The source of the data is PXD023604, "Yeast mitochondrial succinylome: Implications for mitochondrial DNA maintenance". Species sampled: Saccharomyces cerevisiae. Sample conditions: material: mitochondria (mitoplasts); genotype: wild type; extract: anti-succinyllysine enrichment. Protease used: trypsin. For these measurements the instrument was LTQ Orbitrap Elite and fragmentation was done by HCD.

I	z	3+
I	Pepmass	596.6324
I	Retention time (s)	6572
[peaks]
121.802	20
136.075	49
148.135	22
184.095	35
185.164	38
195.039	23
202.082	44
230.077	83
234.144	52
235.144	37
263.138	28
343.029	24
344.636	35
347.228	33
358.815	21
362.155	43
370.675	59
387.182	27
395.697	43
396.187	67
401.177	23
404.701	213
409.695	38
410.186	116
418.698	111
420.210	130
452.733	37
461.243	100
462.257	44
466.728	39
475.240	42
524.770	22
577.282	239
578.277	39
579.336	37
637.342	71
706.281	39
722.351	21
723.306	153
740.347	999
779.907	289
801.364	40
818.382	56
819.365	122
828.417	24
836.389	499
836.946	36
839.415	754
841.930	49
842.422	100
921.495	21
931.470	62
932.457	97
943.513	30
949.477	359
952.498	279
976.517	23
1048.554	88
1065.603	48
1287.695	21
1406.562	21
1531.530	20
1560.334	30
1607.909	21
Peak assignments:
234.144: y2
347.228: y3
462.257: y4
577.282: y5
740.347: y6
370.675: y6++
839.415: y7
420.210: y7++
952.498: y8
637.342: y11++
779.907: y13++
230.077: b2
723.306: b6
362.155: b6++
836.389: b7
418.698: b7++
949.477: b8
475.240: b8++
524.770: b9++
828.417: y14-NH3++
706.281: b6-NH3
818.382: b7-H2O
819.365: b7-NH3
409.695: b7-H2O++
410.186: b7-NH3++
931.470: b8-H2O
466.728: b8-NH3++
202.082: a2
235.144: internal VY-CO
263.138: internal VY
136.075: immonium Y
Putative IDs:
  DNGK[Succinyl]HALIVYDDLSK (prob. 99%)
Modifications: succinylation on K4
Molecular formula: C78H122N20O28
Monoisotopic mass: 1786.8737 Da
Error: +0.9 ppm
Share of listed intensity explained: 77%
Cleavages seen: 10 of 14
Species: Saccharomyces cerevisiae
Neutral mass: 1786.875 Da
Stretches of unproven order: D1-N2, G3-K4, H5-A6, S14-K15